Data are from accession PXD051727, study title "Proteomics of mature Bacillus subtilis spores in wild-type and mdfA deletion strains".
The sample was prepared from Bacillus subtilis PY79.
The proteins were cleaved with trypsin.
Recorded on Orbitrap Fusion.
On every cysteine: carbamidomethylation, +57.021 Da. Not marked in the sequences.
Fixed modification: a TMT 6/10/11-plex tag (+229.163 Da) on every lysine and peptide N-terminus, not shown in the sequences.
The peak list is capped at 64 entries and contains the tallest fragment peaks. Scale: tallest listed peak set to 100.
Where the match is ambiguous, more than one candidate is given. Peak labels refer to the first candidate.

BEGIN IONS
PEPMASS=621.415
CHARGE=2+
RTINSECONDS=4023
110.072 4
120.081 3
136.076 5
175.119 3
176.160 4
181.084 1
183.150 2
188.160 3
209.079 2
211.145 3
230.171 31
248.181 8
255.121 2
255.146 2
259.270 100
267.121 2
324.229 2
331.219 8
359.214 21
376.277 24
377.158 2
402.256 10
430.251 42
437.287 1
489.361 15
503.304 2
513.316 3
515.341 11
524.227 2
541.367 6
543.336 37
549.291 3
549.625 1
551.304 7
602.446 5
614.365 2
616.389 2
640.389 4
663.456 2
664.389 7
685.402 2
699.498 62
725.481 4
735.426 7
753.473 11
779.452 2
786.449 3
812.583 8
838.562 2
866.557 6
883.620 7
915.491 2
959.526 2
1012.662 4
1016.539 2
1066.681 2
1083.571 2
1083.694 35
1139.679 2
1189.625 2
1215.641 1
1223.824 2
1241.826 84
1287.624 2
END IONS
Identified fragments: 376.277 y1, 489.361 y2, 602.446 y3, 699.498 y4, 812.583 y5, 883.620 y6, 359.214 b1, 430.251 b2, 543.336 b3, 640.389 b4, 753.473 b5, 866.557 b6, 331.219 a1, 402.256 a2, 515.341 a3, 725.481 a5, 838.562 a6, 1241.826 p, 183.150 LP-CO internal, 211.145 LP internal, 324.229 LPL internal, 230.171 tag ion
Possible sequences:
1. EALPLLK (0.99)
Modified residues: only the fixed ones; Formula: C53[13C]8H106N10[15N]2O14; Theoretical neutral mass: 1240.8161 Da; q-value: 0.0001; Protein's organism: Bacillus subtilis; Neutral mass: 1240.815 Da; Order not fixed by the main ion series: none
Likely also present: SYAIAITETATPQLR [z=3] - 175.119 y1, 513.316 y4, 551.304 b3, 614.365 y5, 664.389 b4, 685.402 y6, 735.426 b5, 786.449 y7, 915.491 y8, 1016.539 y9